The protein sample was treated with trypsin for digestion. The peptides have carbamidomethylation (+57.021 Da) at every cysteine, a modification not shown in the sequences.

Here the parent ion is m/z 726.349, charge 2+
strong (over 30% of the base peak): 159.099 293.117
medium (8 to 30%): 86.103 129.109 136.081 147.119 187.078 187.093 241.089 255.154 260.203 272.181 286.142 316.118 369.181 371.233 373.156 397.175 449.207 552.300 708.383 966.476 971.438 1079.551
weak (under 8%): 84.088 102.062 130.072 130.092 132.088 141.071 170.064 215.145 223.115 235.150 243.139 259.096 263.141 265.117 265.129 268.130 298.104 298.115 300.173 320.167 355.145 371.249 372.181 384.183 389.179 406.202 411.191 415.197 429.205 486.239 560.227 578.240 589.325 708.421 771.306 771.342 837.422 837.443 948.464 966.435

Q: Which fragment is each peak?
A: 147.119 = y1 +K, 260.203 = y2 +I, 552.300 = y4 +YE, 708.383 = y6 +GV, 837.443 = y7 +E, 966.476 = y8 +E, 1079.551 = y9 +L, 187.078 = b2 +GE, 373.156 = b3 +W, 486.239 = b4 +L, 130.092 = y1-NH3, 371.233 = y3-H2O, 948.464 = y8-H2O, 355.145 = b3-H2O

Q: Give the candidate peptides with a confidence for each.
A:
1. GEWLEEGVYEIK (confident)